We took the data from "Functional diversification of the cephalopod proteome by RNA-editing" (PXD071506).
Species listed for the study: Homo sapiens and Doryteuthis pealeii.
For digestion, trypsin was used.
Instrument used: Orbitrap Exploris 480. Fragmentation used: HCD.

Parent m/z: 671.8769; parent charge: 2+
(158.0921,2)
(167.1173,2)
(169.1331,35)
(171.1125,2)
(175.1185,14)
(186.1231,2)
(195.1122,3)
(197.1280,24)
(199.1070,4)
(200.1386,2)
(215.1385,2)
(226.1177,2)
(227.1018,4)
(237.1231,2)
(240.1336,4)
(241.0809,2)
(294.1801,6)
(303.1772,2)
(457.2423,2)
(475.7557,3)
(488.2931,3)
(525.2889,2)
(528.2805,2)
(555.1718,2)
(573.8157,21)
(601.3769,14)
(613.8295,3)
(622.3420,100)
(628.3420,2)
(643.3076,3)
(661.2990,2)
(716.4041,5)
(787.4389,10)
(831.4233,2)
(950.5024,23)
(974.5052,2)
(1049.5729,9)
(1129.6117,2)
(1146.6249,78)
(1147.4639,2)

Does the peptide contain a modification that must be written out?
No modifications to list.

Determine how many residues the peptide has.
13 amino acid residues.

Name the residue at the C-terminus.
Arginine, i.e. R.

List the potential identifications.
VPPVYADLGKGAR, probability 0.99

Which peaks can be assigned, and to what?
y1-NH3 at 158.0921; internal PP-CO at 167.1173; a2 at 169.1331; internal LG at 171.1125; y1 at 175.1185; internal GK at 186.1231; internal PP at 195.1122; b2 at 197.1280; b3 at 294.1801; y3 at 303.1772; internal PPVY at 457.2423; y9²⁺ at 475.7557; y5 at 488.2931; y10²⁺ at 525.2889; internal PPVYA at 528.2805; y11²⁺ at 573.8157; y6 at 601.3769; y12-NH3²⁺ at 613.8295; y12²⁺ at 622.3420; internal PPVYAD at 643.3076; y7 at 716.4041; y8 at 787.4389; y9 at 950.5024; y10 at 1049.5729; y11 at 1146.6249

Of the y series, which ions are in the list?
y1, y3, y5, y6, y7, y8, y9, y10, y11 and y12.

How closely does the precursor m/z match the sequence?
Referenced to the computed m/z of 671.8775, the error is -0.9 ppm.

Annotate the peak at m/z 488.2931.
Peak m/z 488.2931 -> y5: the last 5 residues (GKGAR), charge 1+.

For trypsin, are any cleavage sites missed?
No cut occurred after K10, so the count is 1.